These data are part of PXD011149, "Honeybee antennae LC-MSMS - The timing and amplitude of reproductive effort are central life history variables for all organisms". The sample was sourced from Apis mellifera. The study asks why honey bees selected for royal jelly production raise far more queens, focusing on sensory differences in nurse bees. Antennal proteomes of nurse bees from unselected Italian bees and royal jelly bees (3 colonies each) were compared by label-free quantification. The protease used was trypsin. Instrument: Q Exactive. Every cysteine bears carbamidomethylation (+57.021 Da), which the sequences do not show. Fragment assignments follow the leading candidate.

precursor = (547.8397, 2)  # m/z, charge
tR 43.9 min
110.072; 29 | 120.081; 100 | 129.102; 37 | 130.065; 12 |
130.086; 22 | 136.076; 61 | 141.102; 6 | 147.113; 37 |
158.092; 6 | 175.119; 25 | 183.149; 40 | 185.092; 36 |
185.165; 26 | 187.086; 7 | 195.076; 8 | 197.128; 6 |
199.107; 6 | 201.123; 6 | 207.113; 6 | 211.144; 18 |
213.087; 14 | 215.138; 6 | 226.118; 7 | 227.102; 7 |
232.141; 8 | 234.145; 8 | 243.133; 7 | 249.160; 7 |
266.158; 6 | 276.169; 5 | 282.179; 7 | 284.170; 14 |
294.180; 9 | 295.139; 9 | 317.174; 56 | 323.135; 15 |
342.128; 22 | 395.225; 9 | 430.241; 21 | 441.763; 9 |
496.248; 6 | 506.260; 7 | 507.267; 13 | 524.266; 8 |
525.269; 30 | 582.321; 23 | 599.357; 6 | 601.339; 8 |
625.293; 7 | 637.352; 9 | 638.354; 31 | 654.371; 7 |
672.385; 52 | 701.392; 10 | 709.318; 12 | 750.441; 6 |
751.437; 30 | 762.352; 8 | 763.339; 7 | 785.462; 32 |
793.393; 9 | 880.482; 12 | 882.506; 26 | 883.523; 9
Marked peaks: 110.072 (imm(H)); 120.081 (imm(F)); 129.102 (y1-H2O); 130.086 (y1-NH3); 147.113 (y1); 185.165 (a2); 266.158 (y2-H2O); 282.179 (internal PLA); 284.170 (y2); 441.763 (y8++); 599.357 (internal PLAFGI); 601.339 (y5); 672.385 (y6); 785.462 (y7); 882.506 (y8)
Candidate sequences:
1. LVPLAFGIHK, secure, 99%
Formula: C54H87N13O11 | Calculated mass: 1093.6648 Da | Precursor error: +0.0 ppm | Precursor neutral mass: 1093.665 Da | Order not shown by the fragments: L1-V2, F6-I8